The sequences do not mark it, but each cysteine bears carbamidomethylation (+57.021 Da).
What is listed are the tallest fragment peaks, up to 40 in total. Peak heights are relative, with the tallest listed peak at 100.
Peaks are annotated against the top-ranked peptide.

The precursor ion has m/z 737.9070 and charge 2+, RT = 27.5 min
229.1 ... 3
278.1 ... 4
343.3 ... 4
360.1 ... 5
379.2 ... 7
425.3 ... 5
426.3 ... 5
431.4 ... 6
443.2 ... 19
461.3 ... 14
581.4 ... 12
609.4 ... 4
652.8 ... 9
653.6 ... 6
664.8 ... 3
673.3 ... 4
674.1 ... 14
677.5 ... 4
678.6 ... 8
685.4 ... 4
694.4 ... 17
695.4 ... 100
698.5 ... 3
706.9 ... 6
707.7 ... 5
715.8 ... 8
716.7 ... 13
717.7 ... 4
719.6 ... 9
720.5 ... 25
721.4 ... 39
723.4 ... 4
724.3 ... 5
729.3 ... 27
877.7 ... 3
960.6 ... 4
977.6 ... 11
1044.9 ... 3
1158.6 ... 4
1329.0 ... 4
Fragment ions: 431.4 (y3), 581.4 (b6-H2O), 652.8 (y11²⁺), 698.5 (y6-H2O), 716.7 (y6), 717.7 (y6 13C), 729.3 (parent-H2O²⁺), 960.6 (y8-NH3), 977.6 (y8), 1329.0 (b12)
Proposed peptide: AVVEVTCVADRKK
Confidence in the match: 90%
Modified residues: only the fixed ones | Matched intensity: 22% | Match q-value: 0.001 | From protein: Alpha-galactosidase (melA, O34645) | Protein positions: 343-355 | Species: Bacillus subtilis | Measured neutral mass: 1473.799 Da | Residues whose order the peaks leave open: A1-V2, V3-V5, T6-C7, V8-D10, R11-K12

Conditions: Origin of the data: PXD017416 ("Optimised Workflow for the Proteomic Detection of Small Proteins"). The biological source of the sample is Bacillus subtilis subsp. subtilis str. 168. Experimental condition: strain: 168 trp+; material: cells; extract: Lys-C digest; method: LTQ Orbitrap Elite, CID. Fragmentation type: CID. Low-resolution MS/MS; allow 0.5 m/z on fragment masses.